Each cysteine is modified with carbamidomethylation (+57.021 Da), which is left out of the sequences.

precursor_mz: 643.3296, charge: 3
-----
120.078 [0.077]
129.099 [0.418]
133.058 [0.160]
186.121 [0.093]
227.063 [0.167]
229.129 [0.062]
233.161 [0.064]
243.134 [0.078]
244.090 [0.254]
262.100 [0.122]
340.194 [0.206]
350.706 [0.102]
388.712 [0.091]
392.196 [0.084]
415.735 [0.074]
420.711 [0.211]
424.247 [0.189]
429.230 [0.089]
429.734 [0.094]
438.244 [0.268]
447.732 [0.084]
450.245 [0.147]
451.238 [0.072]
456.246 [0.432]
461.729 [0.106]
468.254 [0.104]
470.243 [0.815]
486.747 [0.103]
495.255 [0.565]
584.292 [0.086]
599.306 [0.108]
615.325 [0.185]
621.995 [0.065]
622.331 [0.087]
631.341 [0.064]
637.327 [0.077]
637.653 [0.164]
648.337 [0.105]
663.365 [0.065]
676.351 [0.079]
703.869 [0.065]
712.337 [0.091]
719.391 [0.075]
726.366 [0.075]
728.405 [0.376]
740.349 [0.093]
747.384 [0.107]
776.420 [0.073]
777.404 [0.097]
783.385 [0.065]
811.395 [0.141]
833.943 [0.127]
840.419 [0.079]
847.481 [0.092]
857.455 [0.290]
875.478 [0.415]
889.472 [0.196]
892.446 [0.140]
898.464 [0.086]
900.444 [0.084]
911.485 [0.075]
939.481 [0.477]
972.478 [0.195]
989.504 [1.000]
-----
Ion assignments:
mz,ion
989.504,y(9)
470.243,b(10)^2
495.255,y(9)^2
939.481,b(10)
875.478,b(10)-CH4SO
244.090,y(2)-H2O
420.711,b(9)^2
340.194,int PGGK
972.478,y(9)-NH3
615.325,int PGGKQF
637.653,precursor-NH3^3
892.446,y(8)
833.943,b(17)^2
262.100,y(2)
461.729,b(10)-NH3^2
468.254,int PGGKQ
486.747,y(9)-NH3^2
777.404,b(16)^2
622.331,precursor-CH4SO^3 M+1
898.464,b(18)^2
392.196,b(8)^2
900.444,y(18)^2
840.419,b(9)
243.134,int IE
637.327,precursor-H2O^3
120.078,b(3)-H2O^2
911.485,a(10)
726.366,b(7)
719.391,b(8)-CH4SO
783.385,b(8)
621.995,precursor-CH4SO^3
703.869,b(15)^2
What it could be:
- KAGKGM(+15.99)HGGVPGGKQFIEN, 98%
Modified residues: oxidation on M6
Chemical formula: C83H134N26O25S
Theoretical neutral mass: 1926.9734 Da
Error: -3.3 ppm
Intensity explained: 58%
Bonds covered: 10 of 18
Protein: Extracellular glycoprotein lacritin (LACRT, Q9GZZ8)
Taxon: Homo sapiens
Observed mass: 1926.967 Da
Residues the ladder does not order: A2-H7, G12-Q15

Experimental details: The specimen is from Homo sapiens. The sample: material: tear fluid; extract: endogenous peptides (10 kDa filtrate). The peptides under study were measured in the absence of a protease digestion step. Acquired on Orbitrap Eclipse with HCD.